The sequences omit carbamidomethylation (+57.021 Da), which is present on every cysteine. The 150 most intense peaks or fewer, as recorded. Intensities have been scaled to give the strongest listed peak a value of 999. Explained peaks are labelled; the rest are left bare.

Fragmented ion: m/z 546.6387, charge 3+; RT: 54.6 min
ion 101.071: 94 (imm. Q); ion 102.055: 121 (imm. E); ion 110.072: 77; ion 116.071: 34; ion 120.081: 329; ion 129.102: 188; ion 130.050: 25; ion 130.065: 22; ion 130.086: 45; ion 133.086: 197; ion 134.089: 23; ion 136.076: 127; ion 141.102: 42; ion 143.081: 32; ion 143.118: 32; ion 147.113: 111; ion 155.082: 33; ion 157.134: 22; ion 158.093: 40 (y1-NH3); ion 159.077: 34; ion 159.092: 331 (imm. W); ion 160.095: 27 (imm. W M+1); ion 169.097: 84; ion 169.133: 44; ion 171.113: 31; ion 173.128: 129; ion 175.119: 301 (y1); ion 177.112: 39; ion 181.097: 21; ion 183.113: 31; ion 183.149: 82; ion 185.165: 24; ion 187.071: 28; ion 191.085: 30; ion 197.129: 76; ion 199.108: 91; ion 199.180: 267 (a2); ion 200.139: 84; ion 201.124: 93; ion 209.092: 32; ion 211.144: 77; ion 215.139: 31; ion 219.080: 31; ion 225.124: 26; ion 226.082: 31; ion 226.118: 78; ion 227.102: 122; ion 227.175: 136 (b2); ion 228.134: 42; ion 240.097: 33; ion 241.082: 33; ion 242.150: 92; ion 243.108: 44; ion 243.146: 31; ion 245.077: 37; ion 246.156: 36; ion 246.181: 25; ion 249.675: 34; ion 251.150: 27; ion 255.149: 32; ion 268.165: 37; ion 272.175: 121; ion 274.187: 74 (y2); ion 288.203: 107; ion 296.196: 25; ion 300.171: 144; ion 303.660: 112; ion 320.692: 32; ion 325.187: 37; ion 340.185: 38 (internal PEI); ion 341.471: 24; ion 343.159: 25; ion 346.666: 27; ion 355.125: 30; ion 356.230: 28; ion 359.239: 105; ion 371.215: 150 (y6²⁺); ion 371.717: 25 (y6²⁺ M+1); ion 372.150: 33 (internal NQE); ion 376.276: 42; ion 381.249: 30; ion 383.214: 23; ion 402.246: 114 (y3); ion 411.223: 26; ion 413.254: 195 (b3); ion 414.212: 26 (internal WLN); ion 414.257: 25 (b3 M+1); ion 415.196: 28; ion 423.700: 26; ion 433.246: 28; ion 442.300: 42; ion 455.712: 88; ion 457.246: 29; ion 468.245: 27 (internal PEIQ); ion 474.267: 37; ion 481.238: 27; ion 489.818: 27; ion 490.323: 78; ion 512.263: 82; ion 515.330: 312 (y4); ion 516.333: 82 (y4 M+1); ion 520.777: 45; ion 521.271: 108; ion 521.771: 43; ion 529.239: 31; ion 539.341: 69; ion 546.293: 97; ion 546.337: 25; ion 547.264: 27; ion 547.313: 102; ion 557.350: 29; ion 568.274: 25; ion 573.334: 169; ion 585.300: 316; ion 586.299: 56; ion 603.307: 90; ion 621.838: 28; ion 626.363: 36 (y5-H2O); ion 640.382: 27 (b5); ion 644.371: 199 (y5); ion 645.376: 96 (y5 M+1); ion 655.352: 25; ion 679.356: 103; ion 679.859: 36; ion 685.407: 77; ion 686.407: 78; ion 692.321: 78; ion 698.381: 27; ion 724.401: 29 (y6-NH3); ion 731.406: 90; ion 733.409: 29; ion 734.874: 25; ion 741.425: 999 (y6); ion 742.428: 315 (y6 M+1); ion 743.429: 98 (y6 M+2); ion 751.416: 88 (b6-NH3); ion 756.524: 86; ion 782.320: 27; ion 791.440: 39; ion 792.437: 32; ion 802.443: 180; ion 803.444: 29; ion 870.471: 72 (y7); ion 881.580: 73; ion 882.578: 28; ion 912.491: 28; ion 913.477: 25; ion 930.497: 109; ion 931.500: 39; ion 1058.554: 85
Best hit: ILWLNQEPEIQVR - 99%
PTMs: none
Elemental formula: C75H120N20O21
Calculated monoisotopic mass: 1636.8937 Da
Intensity explained: 38%
Backbone bonds with an ion: 10 of 12
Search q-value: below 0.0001
Organism: Homo sapiens
Measured neutral mass: 1636.894 Da
Looks chimeric with: NKLNDLEDALQQAKEDLAR/4 at m/z 546.79, with b2 243.146; y2 246.156; b3 356.230; y3 359.239; y4 474.267; b5 585.300; y5 603.307; b6 698.381; y6 731.406; y7 802.443; y8 930.497; y9 1058.554

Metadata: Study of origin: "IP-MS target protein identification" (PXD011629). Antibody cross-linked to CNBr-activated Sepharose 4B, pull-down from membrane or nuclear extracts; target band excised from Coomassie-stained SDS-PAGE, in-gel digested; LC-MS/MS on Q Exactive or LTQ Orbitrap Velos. Protein cleavage by trypsin. Spectra were acquired by HCD fragmentation.